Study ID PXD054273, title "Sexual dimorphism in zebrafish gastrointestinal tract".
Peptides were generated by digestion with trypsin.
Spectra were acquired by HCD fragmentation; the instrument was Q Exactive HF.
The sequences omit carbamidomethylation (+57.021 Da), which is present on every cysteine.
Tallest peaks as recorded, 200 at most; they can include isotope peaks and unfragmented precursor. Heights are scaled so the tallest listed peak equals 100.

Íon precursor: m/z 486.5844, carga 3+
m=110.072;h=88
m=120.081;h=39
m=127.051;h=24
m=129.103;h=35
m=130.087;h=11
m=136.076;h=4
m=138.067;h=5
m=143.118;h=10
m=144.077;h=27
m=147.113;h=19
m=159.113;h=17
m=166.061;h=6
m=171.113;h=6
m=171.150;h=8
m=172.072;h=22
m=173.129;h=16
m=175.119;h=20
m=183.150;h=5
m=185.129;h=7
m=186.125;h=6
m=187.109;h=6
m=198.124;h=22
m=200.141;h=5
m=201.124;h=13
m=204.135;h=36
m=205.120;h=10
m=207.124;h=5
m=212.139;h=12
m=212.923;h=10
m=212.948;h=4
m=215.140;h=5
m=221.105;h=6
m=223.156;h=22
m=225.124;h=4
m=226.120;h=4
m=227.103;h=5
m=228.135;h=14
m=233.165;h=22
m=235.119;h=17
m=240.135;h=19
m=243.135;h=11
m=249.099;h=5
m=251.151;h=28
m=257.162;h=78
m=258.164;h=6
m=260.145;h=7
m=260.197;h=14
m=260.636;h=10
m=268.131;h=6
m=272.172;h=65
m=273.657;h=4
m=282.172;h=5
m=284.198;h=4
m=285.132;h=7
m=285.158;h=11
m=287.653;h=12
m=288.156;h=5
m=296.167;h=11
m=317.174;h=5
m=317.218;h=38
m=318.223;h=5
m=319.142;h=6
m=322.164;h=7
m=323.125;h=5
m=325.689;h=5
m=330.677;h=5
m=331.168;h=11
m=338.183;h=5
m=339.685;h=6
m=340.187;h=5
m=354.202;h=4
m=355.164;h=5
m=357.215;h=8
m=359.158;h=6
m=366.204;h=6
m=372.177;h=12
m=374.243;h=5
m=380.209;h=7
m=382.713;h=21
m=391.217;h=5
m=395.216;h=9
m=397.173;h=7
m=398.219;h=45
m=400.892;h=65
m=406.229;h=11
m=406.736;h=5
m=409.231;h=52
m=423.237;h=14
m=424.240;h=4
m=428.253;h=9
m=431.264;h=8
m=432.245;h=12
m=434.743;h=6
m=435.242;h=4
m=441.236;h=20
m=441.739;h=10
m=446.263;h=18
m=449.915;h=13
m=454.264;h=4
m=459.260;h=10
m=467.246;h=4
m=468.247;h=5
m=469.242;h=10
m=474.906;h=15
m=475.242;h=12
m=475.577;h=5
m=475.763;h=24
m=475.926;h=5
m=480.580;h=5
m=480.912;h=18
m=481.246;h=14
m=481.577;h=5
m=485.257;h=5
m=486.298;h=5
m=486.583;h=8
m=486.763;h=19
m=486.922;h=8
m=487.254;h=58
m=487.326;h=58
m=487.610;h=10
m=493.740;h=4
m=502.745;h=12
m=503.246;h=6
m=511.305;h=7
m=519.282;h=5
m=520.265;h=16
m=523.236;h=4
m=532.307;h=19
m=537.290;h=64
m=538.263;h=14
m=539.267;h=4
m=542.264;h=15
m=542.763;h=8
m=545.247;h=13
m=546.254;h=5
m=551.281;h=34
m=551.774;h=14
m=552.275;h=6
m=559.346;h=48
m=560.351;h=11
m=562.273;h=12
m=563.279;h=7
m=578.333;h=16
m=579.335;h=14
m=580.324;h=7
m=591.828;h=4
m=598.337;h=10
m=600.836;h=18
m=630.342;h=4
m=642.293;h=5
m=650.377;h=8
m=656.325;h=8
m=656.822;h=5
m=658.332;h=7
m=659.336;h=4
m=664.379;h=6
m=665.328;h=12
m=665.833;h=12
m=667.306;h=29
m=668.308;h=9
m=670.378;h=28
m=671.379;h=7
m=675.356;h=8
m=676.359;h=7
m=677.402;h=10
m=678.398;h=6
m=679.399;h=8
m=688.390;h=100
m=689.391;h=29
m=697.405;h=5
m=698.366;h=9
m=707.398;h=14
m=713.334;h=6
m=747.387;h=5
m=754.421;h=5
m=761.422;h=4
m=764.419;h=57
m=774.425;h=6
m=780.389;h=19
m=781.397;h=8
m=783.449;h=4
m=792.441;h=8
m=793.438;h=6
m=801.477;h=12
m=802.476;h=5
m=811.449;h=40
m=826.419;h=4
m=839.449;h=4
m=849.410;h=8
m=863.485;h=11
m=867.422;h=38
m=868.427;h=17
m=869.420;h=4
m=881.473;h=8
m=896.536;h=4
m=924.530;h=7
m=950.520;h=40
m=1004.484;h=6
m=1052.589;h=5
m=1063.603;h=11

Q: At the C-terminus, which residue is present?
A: Arginine, R.

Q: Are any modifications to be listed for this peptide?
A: Nope.

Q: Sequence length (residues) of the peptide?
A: It has 12 residues.

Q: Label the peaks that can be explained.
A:
175.119	y1
423.237	y3
538.263	y4
667.306	y5
780.389	y6
867.422	y7
1004.484	y8
502.745	y8 2+
665.328	y11 2+
357.215	b3
454.264	b4
296.167	b5 2+
339.685	b6 2+
849.410	y7-H2O
493.740	y8-H2O 2+
542.264	y9-H2O 2+
656.325	y11-H2O 2+
226.120	b2-H2O
227.103	b2-NH3
287.653	b5-NH3 2+
330.677	b6-H2O 2+
331.168	b6-NH3 2+
480.580	precursor-H2O 3+
480.912	precursor-NH3 3+
486.583	precursor 3+
110.072	immonium H
120.081	immonium F
288.156	b5-NH3 2+ isotope
340.187	b6 2+ isotope
424.240	y3 isotope
481.246	precursor-NH3 3+ isotope
481.577	precursor-NH3 3+ 2nd isotope
486.922	precursor 3+ isotope
503.246	y8 2+ isotope
539.267	y4 isotope
542.763	y9-H2O 2+ isotope
656.822	y11-H2O 2+ isotope
665.833	y11 2+ isotope
668.308	y5 isotope
781.397	y6 isotope
868.427	y7 isotope

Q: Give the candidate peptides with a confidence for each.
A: KDLPHSLEDFTR
Match probability: 99%

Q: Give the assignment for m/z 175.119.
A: Peak at m/z 175.119, assigned y1: the last residue (R), charge 1+.

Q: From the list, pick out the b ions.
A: b3, b4, b5 and b6.

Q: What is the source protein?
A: 3-hydroxyacyl-CoA dehydrogenase type-2 (hsd17b10, Q5XJS8), residues 104 to 115.